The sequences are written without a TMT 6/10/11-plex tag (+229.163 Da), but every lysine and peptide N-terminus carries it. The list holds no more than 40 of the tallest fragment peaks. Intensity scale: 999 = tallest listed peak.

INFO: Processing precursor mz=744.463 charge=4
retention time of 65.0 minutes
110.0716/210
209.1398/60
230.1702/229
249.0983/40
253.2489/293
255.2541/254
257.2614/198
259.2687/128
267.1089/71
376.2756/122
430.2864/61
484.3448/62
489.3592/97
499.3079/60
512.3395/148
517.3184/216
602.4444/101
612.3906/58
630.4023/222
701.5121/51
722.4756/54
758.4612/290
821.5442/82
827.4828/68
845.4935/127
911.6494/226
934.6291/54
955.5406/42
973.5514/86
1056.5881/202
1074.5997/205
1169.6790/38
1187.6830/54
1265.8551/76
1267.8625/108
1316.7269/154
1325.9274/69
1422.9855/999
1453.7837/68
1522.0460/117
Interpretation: SLSLQSQTIEHVPGKPLVLLK (99%)
Modified residues: only the fixed ones
Elemental formula: C128[13C]12H239N30[15N]3O36
Intensity explained: 79%
Protein: N-acyl-aliphatic-L-amino acid amidohydrolase (KIW84_063188, A0A9D5A6G7)
Position in protein: 64-84
Neutral mass: 2973.823 Da
Peak assignments:
376.2756  y1
489.3592  y2
602.4444  y3
701.5121  y4
911.6494  y6
1325.9274  y8
1422.9855  y9
1522.0460  y10
430.2864  b2
517.3184  b3
630.4023  b4
758.4612  b5
845.4935  b6
973.5514  b7
1074.5997  b8
1187.6830  b9
1316.7269  b10
1453.7837  b11
821.5442  y11-NH3²⁺
499.3079  b3-H2O
612.3906  b4-H2O
827.4828  b6-H2O
955.5406  b7-H2O
1056.5881  b8-H2O
1169.6790  b9-H2O
249.0983  int EH-H2O
267.1089  int EH
512.3395  int PGK
722.4756  int PGKPL
110.0716  Imm-H
230.1702  tag ion

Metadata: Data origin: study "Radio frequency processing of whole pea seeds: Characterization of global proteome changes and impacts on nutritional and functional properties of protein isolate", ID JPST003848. The sample was taken from Lathyrus oleraceus subsp. oleraceus. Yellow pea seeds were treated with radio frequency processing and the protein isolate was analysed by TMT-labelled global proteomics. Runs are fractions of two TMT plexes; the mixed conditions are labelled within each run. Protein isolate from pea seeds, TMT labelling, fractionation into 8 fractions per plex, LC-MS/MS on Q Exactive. Conditions of this sample: material: seed protein isolate. The protease here was trypsin. MS/MS acquired on Q Exactive.